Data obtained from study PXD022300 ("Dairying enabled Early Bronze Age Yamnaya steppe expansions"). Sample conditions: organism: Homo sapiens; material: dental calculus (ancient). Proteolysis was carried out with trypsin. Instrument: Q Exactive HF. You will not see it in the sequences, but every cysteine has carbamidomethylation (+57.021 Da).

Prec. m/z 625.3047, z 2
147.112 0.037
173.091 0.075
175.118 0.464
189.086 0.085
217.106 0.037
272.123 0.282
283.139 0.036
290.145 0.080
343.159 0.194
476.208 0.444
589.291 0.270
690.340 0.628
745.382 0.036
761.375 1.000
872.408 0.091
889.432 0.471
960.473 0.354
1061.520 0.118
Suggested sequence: TSTAQATIGEDR
Confidence in the match: 99%
Runners-up: nothing close
Modifications: none
Theoretical neutral mass: 1248.5946 Da
Precursor mass error: +0.2 ppm
Explained intensity: 89%
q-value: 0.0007
Measured neutral mass: 1248.595 Da
Matched peaks: 761.375 [y7], 690.340 [y6], 889.432 [y8], 175.118 [y1], 476.208 [y4], 272.123 [b3-H2O], 589.291 [y5], 343.159 [b4-H2O], 1061.520 [y10], 872.408 [y8-NH3], 189.086 [b2], 290.145 [y2], 173.091 [internal TA]